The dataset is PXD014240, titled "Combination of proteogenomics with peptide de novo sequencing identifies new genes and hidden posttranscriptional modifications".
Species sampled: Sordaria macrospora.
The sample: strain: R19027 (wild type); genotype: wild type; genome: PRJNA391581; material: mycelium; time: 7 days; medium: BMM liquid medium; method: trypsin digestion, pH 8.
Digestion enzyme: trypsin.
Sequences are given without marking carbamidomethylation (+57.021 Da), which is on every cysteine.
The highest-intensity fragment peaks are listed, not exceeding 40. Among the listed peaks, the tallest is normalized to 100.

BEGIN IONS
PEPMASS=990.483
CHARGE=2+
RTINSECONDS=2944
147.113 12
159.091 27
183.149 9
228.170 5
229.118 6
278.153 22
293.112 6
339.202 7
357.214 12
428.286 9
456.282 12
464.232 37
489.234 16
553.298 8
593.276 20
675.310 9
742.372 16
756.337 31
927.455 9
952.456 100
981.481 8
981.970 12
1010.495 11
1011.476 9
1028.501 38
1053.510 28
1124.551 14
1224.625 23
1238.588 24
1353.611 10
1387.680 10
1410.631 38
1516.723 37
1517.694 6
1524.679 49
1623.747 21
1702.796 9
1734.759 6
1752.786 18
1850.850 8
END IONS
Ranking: {"KVEVNGDNATPVYEWMK": "99%"}
Mods: none
Theoretical neutral mass: 1978.9459 Da
Bond coverage: 14 of 16
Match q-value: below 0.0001
Source protein: Glutathione peroxidase (SMACR_06594, A0A8S8ZXK0)
Residues: 158-174
Order taken from the database: K1-V2, P11-V12
Fragment annotation: 147.113 is y1+ | 278.153 is y2+ | 464.232 is y3+ | 593.276 is y4+ | 756.337 is y5+ | 952.456 is y7+ | 1053.510 is y8+ | 1124.551 is y9+ | 1238.588 is y10+ | 1353.611 is y11+ | 1410.631 is y12+ | 1524.679 is y13+ | 1623.747 is y14+ | 1752.786 is y15+ | 228.170 is b2+ | 357.214 is b3+ | 456.282 is b4+ | 742.372 is b7+ | 927.455 is b9+ | 1028.501 is b10+ | 1224.625 is b12+ | 1387.680 is b13+ | 1516.723 is b14+ | 1702.796 is b15+ | 1734.759 is y15-H2O+ | 339.202 is b3-H2O+ | 553.298 is b5-NH3+ | 1010.495 is b10-H2O+ | 1011.476 is b10-NH3+ | 428.286 is a4+ | 981.481 is prec-H2O++ | 981.970 is prec-NH3++ | 229.118 is int VE | 293.112 is int YE | 489.234 is int PVYE | 675.310 is int PVYEW | 159.091 is imm W